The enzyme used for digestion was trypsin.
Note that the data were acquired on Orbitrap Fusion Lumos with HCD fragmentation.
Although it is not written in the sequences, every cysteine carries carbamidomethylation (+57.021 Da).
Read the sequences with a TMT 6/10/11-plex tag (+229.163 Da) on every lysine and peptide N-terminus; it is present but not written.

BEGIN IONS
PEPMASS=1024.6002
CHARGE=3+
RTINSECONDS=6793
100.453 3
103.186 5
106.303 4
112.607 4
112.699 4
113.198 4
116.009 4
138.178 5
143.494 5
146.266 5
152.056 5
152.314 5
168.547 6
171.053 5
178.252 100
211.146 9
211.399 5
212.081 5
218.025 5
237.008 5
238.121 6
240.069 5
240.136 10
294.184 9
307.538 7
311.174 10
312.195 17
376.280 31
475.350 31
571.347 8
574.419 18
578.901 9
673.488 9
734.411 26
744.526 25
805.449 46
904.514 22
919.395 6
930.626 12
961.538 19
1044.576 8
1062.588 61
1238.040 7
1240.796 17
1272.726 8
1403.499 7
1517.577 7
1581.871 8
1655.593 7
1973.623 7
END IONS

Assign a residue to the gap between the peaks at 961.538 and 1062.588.
The residue mass of threonine (T) is 101.048, which matches the gap of 101.050.

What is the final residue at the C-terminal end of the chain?
The residue is lysine (K).

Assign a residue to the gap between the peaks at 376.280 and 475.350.
The interval measures 99.070 and matches valine (V), residue mass 99.068.

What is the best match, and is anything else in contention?
NNLYAVGTPLTSSVANPAAASVAVVVK
Confidence in the match: 99%

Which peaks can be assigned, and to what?
376.280 [y1], 475.350 [y2], 574.419 [y3], 673.488 [y4], 744.526 [y5], 930.626 [y7], 1240.796 [y11], 571.347 [b3], 734.411 [b4], 805.449 [b5], 904.514 [b6], 961.538 [b7], 1062.588 [b8], 1272.726 [b10], 1044.576 [b8-H2O], 211.146 [int(PL)], 240.136 [int(PAA)], 294.184 [int(TPL-H2O)], 311.174 [int(PAAA)], 312.195 [int(TPL)]

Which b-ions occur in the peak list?
b3, b4, b5, b6, b7, b8 and b10.